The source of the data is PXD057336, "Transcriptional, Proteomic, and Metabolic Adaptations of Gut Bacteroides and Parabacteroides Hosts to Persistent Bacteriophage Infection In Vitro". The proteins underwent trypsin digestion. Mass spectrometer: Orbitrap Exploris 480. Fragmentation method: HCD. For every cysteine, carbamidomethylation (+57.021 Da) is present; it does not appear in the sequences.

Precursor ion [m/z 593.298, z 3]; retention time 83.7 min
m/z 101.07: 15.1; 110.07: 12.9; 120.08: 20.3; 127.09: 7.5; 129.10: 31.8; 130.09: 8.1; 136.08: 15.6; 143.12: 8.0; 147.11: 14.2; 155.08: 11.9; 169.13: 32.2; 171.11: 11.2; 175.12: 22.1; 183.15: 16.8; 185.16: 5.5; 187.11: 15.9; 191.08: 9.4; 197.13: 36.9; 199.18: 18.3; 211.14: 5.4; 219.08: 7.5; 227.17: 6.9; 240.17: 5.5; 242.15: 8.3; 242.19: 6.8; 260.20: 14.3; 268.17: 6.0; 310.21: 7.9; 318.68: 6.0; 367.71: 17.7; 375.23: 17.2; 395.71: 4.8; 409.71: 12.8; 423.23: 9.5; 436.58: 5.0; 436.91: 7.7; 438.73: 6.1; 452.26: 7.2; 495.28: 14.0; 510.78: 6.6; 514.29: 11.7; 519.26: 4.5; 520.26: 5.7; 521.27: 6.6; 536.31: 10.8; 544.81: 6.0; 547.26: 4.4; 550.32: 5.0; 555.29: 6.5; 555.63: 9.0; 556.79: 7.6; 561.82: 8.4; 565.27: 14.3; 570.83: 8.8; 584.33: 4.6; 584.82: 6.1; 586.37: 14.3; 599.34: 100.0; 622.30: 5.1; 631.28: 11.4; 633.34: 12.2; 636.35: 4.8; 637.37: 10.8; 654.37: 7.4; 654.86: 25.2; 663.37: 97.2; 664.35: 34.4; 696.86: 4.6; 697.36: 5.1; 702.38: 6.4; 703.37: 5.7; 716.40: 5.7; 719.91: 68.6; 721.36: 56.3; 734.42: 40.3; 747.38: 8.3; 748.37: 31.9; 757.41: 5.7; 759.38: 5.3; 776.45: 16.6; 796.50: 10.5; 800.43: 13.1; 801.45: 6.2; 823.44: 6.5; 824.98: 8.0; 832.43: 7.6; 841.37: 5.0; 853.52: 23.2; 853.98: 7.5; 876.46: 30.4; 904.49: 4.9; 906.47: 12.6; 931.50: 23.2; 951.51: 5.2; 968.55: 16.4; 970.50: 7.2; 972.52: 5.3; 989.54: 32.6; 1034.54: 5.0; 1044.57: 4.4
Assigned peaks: 101.07 (immonium Q), 120.08 (immonium F), 175.12 (y1), 199.18 (a2), 227.17 (b2), 367.71 (y6^2), 423.23 (y3), 536.31 (y4), 631.28 (b5), 637.37 (y5), 716.40 (y6-H2O), 734.42 (y6), 906.47 (y8)
Candidate: LIEDCIQGDPTLFTR [high, 90%]
Molecular formula: C77H124N20O26S | Explained intensity: 14% | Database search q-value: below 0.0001 | Protein match: Glucose-6-phosphate 1-dehydrogenase (zwf, A0A139KYW3) | Location: 426-440 | Observed mass: 1776.872 Da
Probably mixed in: LGHADAVGPILQGIARPVNDLSR (4+), giving 171.11 (b2), 375.23 (y3), 565.27 (b6), 721.36 (b8), 800.43 (y7), 931.50 (b10)